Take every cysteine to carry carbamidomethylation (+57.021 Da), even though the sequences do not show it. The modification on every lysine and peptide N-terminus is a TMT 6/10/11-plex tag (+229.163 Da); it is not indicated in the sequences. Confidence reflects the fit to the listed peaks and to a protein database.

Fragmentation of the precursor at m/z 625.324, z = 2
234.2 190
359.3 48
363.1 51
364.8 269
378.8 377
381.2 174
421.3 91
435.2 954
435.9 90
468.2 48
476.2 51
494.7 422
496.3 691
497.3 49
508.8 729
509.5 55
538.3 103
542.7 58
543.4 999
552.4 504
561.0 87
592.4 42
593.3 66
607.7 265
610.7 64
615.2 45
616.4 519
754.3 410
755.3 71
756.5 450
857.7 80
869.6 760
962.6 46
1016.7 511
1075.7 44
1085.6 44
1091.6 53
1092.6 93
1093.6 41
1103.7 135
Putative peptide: EHPYLFSQ (confidence 99%)
PTMs: only the fixed ones; Backbone bonds with an ion: 7 of 7; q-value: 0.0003; Source protein: Leukotriene A-4 hydrolase (LTA4H, P09960); Species: Homo sapiens; Neutral mass: 1248.633 Da; Cleavage: one end was not made by the enzyme
Fragment annotation:
234.2,y2
359.3,b1
363.1,y3-H2O
378.8,b4++
381.2,y3
435.2,b5++
468.2,a2
476.2,y4-H2O
494.7,y4
496.3,b2
497.3,b2 iso1
508.8,b6++
552.4,b7++
593.3,b3
616.4,precursor-H2O++
754.3,y6
755.3,y6 iso1
756.5,b4
869.6,b5
1016.7,b6
1075.7,a7
1085.6,b7-H2O
1103.7,b7

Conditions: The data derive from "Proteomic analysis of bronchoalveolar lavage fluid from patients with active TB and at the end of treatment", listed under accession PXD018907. The sample analysed here came from Homo sapiens. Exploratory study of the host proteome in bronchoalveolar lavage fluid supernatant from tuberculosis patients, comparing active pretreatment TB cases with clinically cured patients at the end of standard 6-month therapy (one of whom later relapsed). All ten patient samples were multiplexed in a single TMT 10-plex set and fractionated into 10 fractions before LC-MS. Sample conditions: material: bronchoalveolar lavage fluid supernatant; mixed groups: active TB pretreatment and end of treatment in one TMT set; extract: albumin and IgG depleted, C18 StageTip fractionated peptides; fraction: fraction 3. Proteolysis: trypsin. MS instrument: Orbitrap Fusion Lumos | fragmentation: CID. Fragments were measured at unit resolution, so match them within 0.5 m/z.